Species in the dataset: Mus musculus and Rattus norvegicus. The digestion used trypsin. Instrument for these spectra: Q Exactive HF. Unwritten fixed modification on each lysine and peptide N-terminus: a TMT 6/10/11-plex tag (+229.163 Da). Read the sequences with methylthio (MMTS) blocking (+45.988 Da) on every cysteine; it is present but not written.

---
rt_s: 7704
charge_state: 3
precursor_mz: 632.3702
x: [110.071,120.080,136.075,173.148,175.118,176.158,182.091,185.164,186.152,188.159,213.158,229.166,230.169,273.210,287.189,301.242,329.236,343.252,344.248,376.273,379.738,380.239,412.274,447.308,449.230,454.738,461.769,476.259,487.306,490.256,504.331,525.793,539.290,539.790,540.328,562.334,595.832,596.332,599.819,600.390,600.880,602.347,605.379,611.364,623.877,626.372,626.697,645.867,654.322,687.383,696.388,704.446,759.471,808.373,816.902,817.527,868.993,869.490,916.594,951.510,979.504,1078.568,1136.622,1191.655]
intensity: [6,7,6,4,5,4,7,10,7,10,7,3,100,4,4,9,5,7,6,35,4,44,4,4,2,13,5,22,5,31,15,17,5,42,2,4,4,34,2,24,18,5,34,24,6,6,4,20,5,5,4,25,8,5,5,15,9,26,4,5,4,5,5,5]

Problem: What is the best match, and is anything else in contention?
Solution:
  GKDCAVIVTQK (0.99)

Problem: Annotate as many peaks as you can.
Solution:
230.169 → cleaved tag
380.239 → b(3)²⁺
539.790 → b(6)²⁺
376.273 → y(1)
605.379 → y(3)
596.332 → b(7)²⁺
490.256 → b(5)²⁺
704.446 → y(4)
645.867 → b(8)²⁺
817.527 → y(5)
504.331 → y(2)
454.738 → b(4)²⁺
185.164 → int VI-CO
759.471 → b(3)
213.158 → int VI
626.372 → prec-H2O³⁺
1136.622 → y(8)
1191.655 → b(7)
687.383 → b(9)-H2O²⁺
1078.568 → b(6)
951.510 → a(5)
487.306 → y(2)-NH3
979.504 → b(5)
626.697 → prec-NH3³⁺
916.594 → y(6)
287.189 → b(1)
696.388 → b(9)²⁺

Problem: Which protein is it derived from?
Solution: Proteasome subunit alpha type-6 (Psma6, Q9QUM9, Mus musculus), residues 44 to 54; the same sequence is also encoded elsewhere (other genes: 1).

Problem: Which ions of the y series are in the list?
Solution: y1, y2, y3, y4, y5, y6 and y8.

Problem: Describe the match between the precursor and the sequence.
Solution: With a calculated m/z of 632.3736, the error comes to -5.3 ppm.

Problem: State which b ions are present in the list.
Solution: b1, b3, b4, b5, b6, b7, b8 and b9.